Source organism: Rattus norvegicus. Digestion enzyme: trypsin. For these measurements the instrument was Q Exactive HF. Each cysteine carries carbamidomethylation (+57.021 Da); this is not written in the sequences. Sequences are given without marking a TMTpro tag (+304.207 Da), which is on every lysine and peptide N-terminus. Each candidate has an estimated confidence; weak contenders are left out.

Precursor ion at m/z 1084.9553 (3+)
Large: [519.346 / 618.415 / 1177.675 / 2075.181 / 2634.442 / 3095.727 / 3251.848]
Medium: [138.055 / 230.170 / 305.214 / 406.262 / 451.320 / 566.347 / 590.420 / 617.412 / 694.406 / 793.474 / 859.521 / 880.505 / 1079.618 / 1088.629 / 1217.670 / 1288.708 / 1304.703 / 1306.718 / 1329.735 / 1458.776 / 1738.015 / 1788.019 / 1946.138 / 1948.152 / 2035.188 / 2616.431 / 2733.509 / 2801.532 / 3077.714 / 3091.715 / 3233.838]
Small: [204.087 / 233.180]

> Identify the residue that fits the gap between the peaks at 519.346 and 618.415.
Here the gap is 99.069, a match for valine (V) with its residue mass of 99.068.

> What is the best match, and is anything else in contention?
TLVPSGSAAESPLKEPSLSVQDK
Estimated confidence: high, 99%
Alternatives: -

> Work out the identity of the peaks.
mz,ion
618.415,b3
1177.675,y8
519.346,b2
451.320,y1
1306.718,y9
406.262,b1
880.505,y5
694.406,y3
1217.670,b10
590.420,a3
1304.703,b11
305.214,intact tag
566.347,y2
1288.708,y9-H2O
793.474,y4
859.521,b6
1088.629,b9

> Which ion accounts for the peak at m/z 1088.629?
The ion observed at m/z 1088.629 is b9. It represents the first 9 residues (TLVPSGSAA), charge 1+.

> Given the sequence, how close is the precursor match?
The m/z should be 1084.9551 in theory, so the error is +0.2 ppm.

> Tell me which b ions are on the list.
b1, b2, b3, b6, b9, b10 and b11.

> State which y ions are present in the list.
y1, y2, y3, y4, y5, y8 and y9.